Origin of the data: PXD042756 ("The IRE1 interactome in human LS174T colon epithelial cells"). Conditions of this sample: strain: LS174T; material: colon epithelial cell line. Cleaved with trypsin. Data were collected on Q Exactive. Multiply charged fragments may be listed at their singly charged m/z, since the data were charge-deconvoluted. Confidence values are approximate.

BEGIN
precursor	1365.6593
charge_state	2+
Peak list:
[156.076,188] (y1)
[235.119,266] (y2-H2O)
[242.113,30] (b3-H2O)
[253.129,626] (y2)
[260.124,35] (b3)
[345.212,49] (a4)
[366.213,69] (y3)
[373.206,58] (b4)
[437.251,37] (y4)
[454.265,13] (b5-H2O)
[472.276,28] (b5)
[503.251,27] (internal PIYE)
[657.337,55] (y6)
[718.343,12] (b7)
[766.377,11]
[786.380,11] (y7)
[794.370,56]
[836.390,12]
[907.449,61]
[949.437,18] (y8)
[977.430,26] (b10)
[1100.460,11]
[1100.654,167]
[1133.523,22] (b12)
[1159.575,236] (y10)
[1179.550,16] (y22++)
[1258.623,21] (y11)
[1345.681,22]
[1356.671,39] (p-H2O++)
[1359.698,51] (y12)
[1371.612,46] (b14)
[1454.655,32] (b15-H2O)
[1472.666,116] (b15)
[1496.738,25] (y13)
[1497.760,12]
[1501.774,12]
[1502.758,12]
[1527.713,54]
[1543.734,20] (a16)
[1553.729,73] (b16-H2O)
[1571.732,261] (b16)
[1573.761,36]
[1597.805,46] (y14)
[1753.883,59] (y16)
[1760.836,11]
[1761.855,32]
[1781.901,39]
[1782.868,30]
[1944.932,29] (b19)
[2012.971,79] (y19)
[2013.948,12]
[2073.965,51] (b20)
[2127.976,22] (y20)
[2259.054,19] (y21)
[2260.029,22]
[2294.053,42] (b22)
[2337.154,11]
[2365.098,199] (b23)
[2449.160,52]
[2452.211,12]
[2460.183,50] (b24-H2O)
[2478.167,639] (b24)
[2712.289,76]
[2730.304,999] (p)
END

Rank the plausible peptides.
#1 TTGIVMDSGDGVTHTVPIYEGYALPH	high, 99%

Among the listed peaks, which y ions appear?
y1, y2, y3, y4, y6, y7, y8, y10, y11, y12, y13, y14, y16, y19, y20, y21 and y22.

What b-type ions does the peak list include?
b3, b4, b5, b7, b10, b12, b14, b15, b16, b19, b20, b22, b23 and b24.